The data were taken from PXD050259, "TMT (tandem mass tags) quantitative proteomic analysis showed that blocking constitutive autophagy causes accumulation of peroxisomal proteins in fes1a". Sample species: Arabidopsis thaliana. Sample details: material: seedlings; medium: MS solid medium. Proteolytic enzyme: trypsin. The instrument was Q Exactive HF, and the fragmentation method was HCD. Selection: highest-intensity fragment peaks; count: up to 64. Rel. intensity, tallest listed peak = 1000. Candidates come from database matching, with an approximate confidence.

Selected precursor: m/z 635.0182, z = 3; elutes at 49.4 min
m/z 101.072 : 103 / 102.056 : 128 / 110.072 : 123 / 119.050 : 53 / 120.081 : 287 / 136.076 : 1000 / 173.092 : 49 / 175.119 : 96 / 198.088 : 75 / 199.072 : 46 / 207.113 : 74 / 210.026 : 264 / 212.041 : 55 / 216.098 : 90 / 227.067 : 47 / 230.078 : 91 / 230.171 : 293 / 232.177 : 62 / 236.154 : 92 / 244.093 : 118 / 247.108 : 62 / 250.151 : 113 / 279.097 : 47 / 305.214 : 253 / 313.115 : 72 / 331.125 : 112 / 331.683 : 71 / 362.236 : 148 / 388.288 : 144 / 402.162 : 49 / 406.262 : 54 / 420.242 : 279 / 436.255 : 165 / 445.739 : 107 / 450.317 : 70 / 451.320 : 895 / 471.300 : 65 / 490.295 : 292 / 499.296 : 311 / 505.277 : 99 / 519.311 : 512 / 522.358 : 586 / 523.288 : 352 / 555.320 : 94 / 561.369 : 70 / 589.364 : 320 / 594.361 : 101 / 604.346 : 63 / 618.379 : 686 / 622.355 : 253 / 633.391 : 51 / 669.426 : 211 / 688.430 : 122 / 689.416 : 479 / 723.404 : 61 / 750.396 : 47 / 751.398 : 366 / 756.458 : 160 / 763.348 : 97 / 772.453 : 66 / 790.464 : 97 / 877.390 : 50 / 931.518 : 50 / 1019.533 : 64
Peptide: [TMTpro]-DVVATNDQSFAK[TMTpro]
Confidence: near certain
Molecular formula: C71[13C]14H137N17[15N]4O27 | Monoisotopic mass: 1902.0344 Da | Matched intensity: 43% | Bond coverage: 10 of 11 | Order not fixed by the main ion series: N6-D7
Labelled peaks:
  451.320 y(1)
  522.358 y(2)
  669.426 y(3)
  756.458 y(4)
  420.242 b(1)
  519.311 b(2)
  618.379 b(3)
  689.416 b(4)
  790.464 b(5)
  1019.533 b(7)
  772.453 b(5)-18
  313.115 int. TND-18
  331.125 int. TND
  402.162 int. ATND
  101.072 imm. Q
  120.081 imm. F
  305.214 intact tag